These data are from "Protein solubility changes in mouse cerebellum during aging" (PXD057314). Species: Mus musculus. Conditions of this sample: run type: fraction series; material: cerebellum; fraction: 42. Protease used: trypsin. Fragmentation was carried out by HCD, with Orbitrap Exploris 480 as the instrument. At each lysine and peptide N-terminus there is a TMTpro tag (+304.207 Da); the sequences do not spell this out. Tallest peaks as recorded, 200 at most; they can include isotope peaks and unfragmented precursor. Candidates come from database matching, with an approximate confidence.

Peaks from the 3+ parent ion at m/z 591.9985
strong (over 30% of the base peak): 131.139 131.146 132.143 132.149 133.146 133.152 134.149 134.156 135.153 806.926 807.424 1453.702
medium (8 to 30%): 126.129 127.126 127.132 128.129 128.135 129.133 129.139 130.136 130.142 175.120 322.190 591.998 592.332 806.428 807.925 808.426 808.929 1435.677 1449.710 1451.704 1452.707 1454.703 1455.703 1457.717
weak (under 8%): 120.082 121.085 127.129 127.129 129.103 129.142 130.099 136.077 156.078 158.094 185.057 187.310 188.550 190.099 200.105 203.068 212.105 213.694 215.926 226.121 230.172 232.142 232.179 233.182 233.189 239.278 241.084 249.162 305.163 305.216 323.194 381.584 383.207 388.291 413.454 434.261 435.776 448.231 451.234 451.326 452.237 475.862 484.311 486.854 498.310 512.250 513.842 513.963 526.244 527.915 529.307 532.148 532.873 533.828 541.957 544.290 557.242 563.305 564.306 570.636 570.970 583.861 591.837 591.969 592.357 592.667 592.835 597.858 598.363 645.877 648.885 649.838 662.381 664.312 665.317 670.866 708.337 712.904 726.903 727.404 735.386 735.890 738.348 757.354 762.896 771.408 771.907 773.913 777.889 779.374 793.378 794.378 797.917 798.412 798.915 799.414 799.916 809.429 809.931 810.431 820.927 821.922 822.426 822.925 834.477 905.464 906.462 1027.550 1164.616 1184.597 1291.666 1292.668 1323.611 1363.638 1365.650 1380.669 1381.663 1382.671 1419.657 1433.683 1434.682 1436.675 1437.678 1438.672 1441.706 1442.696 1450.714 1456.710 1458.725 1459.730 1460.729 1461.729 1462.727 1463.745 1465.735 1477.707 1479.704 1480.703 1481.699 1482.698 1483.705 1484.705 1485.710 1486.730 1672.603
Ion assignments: 175.120 y1, 322.190 y2, 451.234 y3, 226.121 y3(2+), 708.337 y5, 779.374 y6, 670.866 y8(2+), 434.261 b1, 563.305 b2, 498.310 b3(2+), 533.828 b4(2+), 597.858 b5(2+), 662.381 b6(2+), 726.903 b7(2+), 158.094 y1-NH3, 305.163 y2-NH3, 591.998 parent(3+), 120.082 imm(F), 305.216 tag ion, 126.129 reporter ion, 127.126 reporter ion, 127.129 reporter ion, 127.129 reporter ion, 127.132 reporter ion, 128.129 reporter ion, 128.135 reporter ion, 129.133 reporter ion, 129.139 reporter ion, 129.142 reporter ion, 130.136 reporter ion, 130.142 reporter ion, 131.139 reporter ion, 131.146 reporter ion, 132.143 reporter ion, 132.149 reporter ion, 133.146 reporter ion, 133.152 reporter ion, 134.149 reporter ion, 134.156 reporter ion, 135.153 reporter ion, 121.085 imm(F) M+1, 323.194 y2 M+1, 452.237 y3 M+1, 564.306 b2 M+1, 592.332 parent(3+) M+1, 592.667 parent(3+) M+2, 598.363 b5(2+) M+1, 727.404 b7(2+) M+1
Plausible peptides: {"EEKAQEEFR": "99%"}
Modified residues: only the fixed ones | Chemical formula: C65[13C]14H126N16[15N]4O25 | Calculated mass: 1772.9554 Da | Bonds covered: 8 of 8 | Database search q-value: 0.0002 | Neutral mass: 1772.974 Da | Stretches of unproven order: none